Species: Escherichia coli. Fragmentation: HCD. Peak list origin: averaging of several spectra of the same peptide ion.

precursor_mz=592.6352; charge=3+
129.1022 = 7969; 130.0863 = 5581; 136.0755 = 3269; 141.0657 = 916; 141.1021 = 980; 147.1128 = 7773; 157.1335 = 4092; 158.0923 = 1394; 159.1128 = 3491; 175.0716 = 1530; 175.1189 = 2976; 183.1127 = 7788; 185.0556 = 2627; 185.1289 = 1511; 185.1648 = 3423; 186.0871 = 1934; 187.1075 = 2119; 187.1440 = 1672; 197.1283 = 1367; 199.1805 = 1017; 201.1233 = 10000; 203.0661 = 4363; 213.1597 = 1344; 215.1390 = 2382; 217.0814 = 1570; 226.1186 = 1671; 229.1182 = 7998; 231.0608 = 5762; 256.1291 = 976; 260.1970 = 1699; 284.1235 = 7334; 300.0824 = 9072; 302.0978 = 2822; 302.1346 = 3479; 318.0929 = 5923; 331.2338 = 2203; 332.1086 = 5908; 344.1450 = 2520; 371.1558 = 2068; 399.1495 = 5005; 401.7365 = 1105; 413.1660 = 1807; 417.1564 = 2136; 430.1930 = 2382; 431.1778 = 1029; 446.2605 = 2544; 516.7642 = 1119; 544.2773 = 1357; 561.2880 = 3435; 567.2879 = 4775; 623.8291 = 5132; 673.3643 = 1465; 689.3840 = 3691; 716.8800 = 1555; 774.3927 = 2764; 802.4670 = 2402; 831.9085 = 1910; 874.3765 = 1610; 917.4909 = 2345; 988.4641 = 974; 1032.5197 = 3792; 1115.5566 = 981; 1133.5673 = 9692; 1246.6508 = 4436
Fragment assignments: {"a2": 201.1233, "y10": 1133.5673, "internal DDS-18": 300.0824, "b2": 229.1182, "y1-18": 129.1022, "y1": 147.1128, "internal DSV-18": 284.1235, "internal DDS": 318.0929, "internal TDD": 332.1086, "internal DD": 231.0608, "y1-17": 130.0863, "y11^2": 623.8291, "y10^2": 567.2879, "y11": 1246.6508, "internal DS": 203.0661, "internal AI-28": 157.1335, "y9": 1032.5197, "y6": 689.3840, "internal SV-28": 159.1128, "internal DSV": 302.1346, "y5": 561.2880, "internal VI-28": 185.1648, "internal DDA": 302.0978, "y14^2": 774.3927, "internal DS-18": 185.0556, "y4": 446.2605, "b3": 344.1450, "y7": 802.4670, "internal IT": 215.1390, "internal KDDA": 430.1930, "y8": 917.4909, "y3": 331.2338, "internal DDSV": 417.1564, "internal SV": 187.1075, "y15^2": 831.9085, "b4-18": 413.1660, "y2": 260.1970, "internal IT-28": 187.1440, "internal TD": 217.0814, "y13^2": 716.8800, "internal DS-28": 175.0716, "internal AI": 185.1289, "y12^2": 673.3643, "internal IT-18": 197.1283, "internal VI": 213.1597, "y9^2": 516.7642, "y7^2": 401.7365, "b4": 431.1778, "y10-18": 1115.5566}
Candidate peptides:
- LDDSVITDDIKDDAIK, 0.99
Modified residues: none
Explained intensity: 84%
Cleavages seen: 15 of 15
Order not fixed by the main ion series: none